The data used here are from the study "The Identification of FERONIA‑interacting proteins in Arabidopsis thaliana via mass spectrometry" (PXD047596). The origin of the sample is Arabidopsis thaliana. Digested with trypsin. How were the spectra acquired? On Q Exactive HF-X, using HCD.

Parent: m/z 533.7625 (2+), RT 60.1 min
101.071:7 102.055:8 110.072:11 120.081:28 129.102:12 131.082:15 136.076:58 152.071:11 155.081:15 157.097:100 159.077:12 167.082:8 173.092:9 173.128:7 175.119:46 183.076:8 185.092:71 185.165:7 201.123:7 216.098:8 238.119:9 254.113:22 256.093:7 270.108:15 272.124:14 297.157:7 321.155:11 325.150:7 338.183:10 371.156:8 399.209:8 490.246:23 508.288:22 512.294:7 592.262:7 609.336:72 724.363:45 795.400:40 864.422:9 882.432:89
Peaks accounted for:
ion	m/z
internal SA-CO	131.082
Imm-Y	136.076
a2	157.097
internal SA	159.077
b2-H2O	167.082
y1	175.119
b2	185.092
b3-H2O	254.113
b3	272.124
y2-NH3	321.155
b4-H2O	325.150
y2	338.183
internal PSAD	371.156
y9 2+	490.246
y4	508.288
y5	609.336
y6	724.363
y7	795.400
y8-H2O	864.422
y8	882.432
Possible peptides:
1) SPSADTGLYR | 99%
Precursor error: +1.3 ppm
Intensity explained: 78%
Bond coverage: 8 of 9
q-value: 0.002
Order not fixed by the main ion series: G7-L8